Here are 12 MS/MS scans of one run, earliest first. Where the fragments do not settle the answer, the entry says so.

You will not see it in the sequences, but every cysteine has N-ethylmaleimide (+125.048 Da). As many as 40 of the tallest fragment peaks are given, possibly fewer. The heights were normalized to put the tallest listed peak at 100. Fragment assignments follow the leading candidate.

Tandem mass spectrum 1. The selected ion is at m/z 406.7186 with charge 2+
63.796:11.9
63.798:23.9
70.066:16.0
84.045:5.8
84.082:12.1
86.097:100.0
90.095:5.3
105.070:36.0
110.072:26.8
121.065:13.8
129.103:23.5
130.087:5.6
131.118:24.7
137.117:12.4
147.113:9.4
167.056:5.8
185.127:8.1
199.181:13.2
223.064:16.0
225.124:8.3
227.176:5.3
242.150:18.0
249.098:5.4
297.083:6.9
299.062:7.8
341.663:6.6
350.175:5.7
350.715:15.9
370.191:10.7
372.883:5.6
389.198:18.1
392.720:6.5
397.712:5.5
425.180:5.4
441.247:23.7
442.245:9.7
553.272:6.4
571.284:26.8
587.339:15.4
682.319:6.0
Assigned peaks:
147.113 y1 +K
442.245 y4 +SAH
571.284 y5 +E
350.175 y6^2+ +Q
242.150 b2 +LQ
129.103 y1-18
130.087 y1-17
553.272 y5-18
682.319 y6-17
341.663 y6-17^2+
225.124 b2-17
397.712 p-18^2+
425.180 internal ESAH
84.045 immonium E-18
84.082 immonium K-17
86.097 immonium L/I
110.072 immonium H
Interpretation: LQESAHK - fairly high, 85% / other - very low, 15%

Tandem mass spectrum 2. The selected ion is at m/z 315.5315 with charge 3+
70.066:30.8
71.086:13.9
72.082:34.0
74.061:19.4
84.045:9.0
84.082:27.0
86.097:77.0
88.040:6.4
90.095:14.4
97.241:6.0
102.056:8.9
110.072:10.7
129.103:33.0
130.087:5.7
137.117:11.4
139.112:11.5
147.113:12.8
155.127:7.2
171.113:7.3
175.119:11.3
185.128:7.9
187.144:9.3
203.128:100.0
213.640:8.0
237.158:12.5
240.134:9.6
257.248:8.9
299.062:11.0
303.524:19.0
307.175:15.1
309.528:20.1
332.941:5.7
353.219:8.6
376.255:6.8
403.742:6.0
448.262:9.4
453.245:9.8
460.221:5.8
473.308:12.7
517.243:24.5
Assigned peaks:
147.113 y1 +K
74.061 y1^2+
376.255 y3 +TK
473.308 y4 +P
237.158 y4^2+
129.103 y1-18
130.087 y1-17
240.134 b2-18
353.219 b3-18
102.056 a1
309.528 p-18^3+
70.066 immonium P
84.045 immonium E-18
84.082 immonium K-17
86.097 immonium L/I
Interpretation: EKLTPTKK - low, 55% / other - low, 45%

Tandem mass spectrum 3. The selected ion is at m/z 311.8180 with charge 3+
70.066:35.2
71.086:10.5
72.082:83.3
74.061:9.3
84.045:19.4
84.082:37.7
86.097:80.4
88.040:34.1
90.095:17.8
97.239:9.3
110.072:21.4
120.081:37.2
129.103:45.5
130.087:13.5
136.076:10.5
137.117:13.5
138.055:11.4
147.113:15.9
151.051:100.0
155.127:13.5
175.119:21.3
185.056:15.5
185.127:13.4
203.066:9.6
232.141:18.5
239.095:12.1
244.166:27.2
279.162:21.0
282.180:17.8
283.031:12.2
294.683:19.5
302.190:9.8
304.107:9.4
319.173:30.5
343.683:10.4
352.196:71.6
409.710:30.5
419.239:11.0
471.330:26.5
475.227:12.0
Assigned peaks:
175.119 y1 +R
232.141 y2 +G
319.173 y3 +S
294.683 y5^2+ +RL
352.196 y6^2+ +D
409.710 y7^2+ +D
343.683 y6-17^2+
88.040 a1
203.066 a2
86.097 immonium L/I
Interpretation: DDDRLSGR - fairly high, 95%

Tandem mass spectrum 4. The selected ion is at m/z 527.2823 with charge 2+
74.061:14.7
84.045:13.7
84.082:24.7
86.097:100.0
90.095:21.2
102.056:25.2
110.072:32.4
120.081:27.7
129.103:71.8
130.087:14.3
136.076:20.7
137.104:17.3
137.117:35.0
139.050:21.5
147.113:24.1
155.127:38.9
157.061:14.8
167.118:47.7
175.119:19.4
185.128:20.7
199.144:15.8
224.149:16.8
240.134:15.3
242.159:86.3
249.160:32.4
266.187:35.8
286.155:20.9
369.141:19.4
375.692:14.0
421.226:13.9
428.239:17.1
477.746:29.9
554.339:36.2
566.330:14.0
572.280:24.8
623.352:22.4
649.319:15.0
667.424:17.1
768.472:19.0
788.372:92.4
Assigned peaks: nothing assigned
Interpretation: unknown

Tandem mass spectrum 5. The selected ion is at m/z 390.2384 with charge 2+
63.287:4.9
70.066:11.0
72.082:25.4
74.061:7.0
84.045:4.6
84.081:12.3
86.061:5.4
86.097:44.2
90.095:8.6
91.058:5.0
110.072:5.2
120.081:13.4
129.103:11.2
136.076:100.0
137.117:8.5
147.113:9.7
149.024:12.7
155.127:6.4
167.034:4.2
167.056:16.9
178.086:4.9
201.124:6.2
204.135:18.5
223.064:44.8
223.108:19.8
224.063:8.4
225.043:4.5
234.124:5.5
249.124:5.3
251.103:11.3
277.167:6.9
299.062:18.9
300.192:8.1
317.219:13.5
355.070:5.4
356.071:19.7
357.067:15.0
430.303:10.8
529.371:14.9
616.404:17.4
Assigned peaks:
147.113 y1 +K
204.135 y2 +G
317.219 y3 +L
430.303 y4 +L
129.103 y1-18
300.192 y3-17
72.082 immonium V
84.081 immonium K-17
86.097 immonium L/I
136.076 immonium Y
Interpretation: VSYLLGK - medium, 70% / other - very low, 30%

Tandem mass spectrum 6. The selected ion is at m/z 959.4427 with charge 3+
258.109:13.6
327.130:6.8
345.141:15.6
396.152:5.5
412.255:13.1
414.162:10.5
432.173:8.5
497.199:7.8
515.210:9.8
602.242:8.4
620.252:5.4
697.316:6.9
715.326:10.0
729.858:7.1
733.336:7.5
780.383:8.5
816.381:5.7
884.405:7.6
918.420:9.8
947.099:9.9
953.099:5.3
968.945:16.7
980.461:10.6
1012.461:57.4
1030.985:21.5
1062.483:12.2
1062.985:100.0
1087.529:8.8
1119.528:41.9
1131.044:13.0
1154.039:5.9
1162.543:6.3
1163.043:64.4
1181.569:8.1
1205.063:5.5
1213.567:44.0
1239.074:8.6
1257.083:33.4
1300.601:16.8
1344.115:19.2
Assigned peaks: nothing assigned
Interpretation: no reliable match

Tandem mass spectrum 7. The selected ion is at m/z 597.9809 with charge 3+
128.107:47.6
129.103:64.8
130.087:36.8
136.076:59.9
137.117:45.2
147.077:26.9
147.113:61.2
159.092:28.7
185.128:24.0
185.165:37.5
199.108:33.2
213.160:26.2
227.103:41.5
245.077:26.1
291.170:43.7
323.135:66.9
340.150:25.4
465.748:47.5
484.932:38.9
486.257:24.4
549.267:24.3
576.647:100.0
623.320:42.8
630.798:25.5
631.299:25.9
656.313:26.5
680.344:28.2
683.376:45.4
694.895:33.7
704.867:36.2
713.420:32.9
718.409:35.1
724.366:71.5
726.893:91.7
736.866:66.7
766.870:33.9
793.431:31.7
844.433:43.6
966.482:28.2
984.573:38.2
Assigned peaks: nothing assigned
Interpretation: no reliable match

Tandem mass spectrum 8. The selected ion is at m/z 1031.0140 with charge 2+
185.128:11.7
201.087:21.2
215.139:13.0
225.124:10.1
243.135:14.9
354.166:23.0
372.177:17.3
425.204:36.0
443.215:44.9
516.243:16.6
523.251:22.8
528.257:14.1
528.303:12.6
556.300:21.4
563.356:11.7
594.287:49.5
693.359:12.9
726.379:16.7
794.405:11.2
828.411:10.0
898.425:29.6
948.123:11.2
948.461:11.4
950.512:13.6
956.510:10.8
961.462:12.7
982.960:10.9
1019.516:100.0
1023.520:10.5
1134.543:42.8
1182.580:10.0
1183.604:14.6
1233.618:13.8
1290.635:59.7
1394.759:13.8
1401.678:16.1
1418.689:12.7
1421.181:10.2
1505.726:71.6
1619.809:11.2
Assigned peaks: nothing assigned
Interpretation: no confident match

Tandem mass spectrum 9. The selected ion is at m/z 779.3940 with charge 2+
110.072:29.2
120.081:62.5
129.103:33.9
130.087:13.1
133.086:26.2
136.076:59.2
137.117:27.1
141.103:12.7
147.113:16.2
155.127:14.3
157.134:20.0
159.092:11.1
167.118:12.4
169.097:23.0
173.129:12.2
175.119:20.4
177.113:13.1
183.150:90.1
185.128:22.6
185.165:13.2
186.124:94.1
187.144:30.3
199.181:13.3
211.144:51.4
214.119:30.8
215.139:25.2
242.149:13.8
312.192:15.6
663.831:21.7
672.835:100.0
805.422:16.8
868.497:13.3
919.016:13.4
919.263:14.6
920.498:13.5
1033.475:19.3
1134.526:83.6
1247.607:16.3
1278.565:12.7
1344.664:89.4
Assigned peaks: nothing assigned
Interpretation: none found

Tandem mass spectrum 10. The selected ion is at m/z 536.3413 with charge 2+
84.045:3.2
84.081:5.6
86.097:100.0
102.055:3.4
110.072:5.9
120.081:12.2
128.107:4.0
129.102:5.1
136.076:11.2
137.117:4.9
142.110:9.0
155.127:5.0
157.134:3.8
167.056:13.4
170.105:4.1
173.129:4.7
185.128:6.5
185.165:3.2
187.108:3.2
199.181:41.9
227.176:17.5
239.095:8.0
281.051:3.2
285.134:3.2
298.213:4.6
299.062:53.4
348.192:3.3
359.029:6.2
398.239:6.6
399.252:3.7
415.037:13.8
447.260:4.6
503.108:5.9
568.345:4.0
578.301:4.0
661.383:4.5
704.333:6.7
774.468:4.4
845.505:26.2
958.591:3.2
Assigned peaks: nothing assigned
Interpretation: unknown

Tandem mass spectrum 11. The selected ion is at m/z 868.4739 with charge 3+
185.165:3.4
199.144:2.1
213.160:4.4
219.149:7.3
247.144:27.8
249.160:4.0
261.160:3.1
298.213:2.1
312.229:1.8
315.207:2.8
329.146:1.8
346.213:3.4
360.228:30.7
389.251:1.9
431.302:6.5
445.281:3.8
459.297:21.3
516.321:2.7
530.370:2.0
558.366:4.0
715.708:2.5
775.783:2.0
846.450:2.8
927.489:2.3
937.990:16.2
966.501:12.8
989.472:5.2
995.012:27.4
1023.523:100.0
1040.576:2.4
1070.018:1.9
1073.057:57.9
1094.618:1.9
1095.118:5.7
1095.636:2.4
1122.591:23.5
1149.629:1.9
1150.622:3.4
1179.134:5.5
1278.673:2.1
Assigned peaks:
937.990 y18^2+
966.501 y19^2+ +G
995.012 y20^2+ +G
1023.523 y21^2+ +G
1073.057 y22^2+ +V
1122.591 y23^2+ +V
1179.134 y24^2+ +I
247.144 b2 +VF
360.228 b3 +I
459.297 b4 +V
558.366 b5 +V
219.149 a2
431.302 a4
530.370 a5
185.165 internal IV-28
199.144 internal VV
213.160 internal IV
261.160 internal FI
312.229 internal IVV
Interpretation: VFIVVGGGPSGAVAVETIRQEGFTGR - fairly high, 90%

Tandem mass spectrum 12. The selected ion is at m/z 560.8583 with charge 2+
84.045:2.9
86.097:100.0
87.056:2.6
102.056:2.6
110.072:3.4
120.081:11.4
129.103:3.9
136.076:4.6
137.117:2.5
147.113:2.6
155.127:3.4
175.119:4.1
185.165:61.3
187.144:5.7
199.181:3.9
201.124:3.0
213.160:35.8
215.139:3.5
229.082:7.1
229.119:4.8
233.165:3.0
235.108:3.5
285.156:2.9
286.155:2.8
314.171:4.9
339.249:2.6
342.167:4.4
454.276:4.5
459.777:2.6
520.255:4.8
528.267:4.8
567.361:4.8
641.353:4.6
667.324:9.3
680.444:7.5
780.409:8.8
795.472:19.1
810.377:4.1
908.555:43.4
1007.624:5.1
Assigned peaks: nothing assigned
Interpretation: unassigned

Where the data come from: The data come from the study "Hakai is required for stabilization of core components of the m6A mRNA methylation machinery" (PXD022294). In terms of species, the sample is from Drosophila melanogaster. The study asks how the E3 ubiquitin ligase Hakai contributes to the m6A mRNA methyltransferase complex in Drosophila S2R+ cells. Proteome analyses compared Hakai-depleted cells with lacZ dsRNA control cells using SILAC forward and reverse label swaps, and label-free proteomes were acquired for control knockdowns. The digest was prepared with trypsin. Instrument used: Q Exactive Plus. Fragmentation used: HCD.